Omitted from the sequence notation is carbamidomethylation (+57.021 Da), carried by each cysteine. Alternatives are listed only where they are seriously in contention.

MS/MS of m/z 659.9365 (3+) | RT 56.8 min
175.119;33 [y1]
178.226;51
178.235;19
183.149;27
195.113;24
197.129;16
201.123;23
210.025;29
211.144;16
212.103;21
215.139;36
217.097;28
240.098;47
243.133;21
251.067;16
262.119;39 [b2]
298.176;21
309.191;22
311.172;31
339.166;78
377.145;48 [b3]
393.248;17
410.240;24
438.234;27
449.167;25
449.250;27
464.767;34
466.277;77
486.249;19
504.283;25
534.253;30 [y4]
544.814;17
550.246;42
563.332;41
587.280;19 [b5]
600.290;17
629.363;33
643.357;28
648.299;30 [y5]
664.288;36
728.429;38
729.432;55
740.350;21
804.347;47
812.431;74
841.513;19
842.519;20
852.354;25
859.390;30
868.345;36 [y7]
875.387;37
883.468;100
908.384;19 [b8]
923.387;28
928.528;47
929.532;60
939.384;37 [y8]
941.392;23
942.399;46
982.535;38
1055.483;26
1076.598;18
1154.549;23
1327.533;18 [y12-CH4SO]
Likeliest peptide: FNDPLSM(ox)SMAGM(diox)NPMMR, probability 30%; alternatively FNDPLSMSM(ox)AGM(diox)NPMMR, probability 10%
Neutral mass: 1976.788 Da

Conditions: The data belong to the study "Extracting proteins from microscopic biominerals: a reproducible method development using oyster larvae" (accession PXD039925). Source species: Magallana hongkongensis. Conditions of this sample: material: larval shell; time: larva. Proteins were digested with trypsin. Fragment spectra were generated by HCD and measured on Orbitrap Fusion Lumos.